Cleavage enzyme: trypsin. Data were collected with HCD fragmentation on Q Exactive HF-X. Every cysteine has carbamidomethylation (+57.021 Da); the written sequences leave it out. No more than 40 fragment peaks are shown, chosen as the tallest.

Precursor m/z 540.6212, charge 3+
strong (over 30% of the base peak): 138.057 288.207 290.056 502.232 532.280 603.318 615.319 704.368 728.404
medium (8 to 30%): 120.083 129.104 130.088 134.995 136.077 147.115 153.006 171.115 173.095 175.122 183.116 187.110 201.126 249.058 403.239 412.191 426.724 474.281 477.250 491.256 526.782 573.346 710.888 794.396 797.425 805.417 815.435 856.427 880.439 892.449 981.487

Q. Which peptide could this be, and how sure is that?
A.
1. TRDEILSTTAEDIR (almost certain, 99%)

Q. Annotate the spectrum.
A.
m/z 173.095: int(TA)
m/z 175.122: y1
m/z 183.116: int(LS-H2O)
m/z 201.126: int(LS)
m/z 288.207: y2
m/z 403.239: y3
m/z 502.232: b4
m/z 532.280: y4
m/z 603.318: y5
m/z 615.319: b5
m/z 704.368: y6
m/z 728.404: b6
m/z 797.425: b7-H2O
m/z 805.417: y7
m/z 815.435: b7
m/z 892.449: y8

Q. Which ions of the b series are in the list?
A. b4, b5, b6 and b7.